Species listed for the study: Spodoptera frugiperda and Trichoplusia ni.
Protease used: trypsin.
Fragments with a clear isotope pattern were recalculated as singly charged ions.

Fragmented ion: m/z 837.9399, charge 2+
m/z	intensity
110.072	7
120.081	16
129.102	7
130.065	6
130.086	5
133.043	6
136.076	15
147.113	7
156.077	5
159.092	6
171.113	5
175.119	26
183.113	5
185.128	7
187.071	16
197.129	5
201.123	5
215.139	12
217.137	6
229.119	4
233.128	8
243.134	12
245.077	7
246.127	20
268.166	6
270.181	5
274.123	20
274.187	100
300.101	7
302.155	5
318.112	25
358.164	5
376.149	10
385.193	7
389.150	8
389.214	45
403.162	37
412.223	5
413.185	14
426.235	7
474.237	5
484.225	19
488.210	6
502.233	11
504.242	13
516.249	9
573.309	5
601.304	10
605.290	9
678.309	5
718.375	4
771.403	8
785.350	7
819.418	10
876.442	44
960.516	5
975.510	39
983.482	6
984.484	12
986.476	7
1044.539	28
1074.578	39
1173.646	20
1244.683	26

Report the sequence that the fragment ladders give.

At charge 2+, a precursor m/z of 837.9399 gives a neutral mass of 1673.865 Da.

Series: y; read from: C-terminus; start: water plus a proton (19.018):
y1 175.119: +156.101 = R
y2 274.187: +99.068 = V
y3 389.214: +115.027 = D
y4 504.242: +115.028 = maybe D
y5 605.290: +101.048 = T
y6 718.375: +113.085 = L/I
y7 819.418: +101.043 = T
y8 876.442: +57.024 = G
y9 975.510: +99.068 = V
y10 1074.578: +99.068 = V
y11 1173.646: +99.068 = V
y12 1244.683: +71.037 = A
Whole peptide (MH+) minus the last y ion: 430.19 = a gap, not read here

In the b series, reading runs from the N-terminus and begins at a proton (1.007):
b ion 187.071: +186.064 = a gap that could be W, or A + D, or E + G
b ion 318.112: +131.041 = M
b ion 502.233: +184.121 = a gap that could be A + L/I
b ion 601.304: +99.071 = V

Between the cleavages of b 318.112 and y 1244.683, by the precursor mass: 113.08 = L/I

So far the sequence reads <186.064>MLAVVVGTLT<115.028>DVR, with masses in place of the unread parts. Each L may be isoleucine.

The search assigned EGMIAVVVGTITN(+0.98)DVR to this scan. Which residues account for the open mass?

- EG: calculated 186.064, observed 186.064
- N(+0.98): calculated 115.027, observed 115.028
The whole peptide comes to 1673.866 Da, against 1673.865 measured.

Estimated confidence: 0.99
Marked peaks: 274.19 y(2), 389.21 y(3), 876.44 y(8), 1074.58 y(10), 975.51 y(9), 1244.68 y(12), 175.12 y(1), 318.11 b(3), 1173.65 y(11), 484.23 b(5)-H2O, 187.07 b(2), 413.19 b(4)-H2O, 504.24 y(4), 215.14 internal-TI, 502.23 b(5), 601.30 b(6), 819.42 y(7), 605.29 y(5), 300.10 b(3)-H2O, 185.13 internal-IA, 302.16 internal-GMI, 197.13 internal-TI-H2O, 573.31 a(6), 171.11 internal-AV, 474.24 a(5), 270.18 internal-AVV, 718.38 y(6)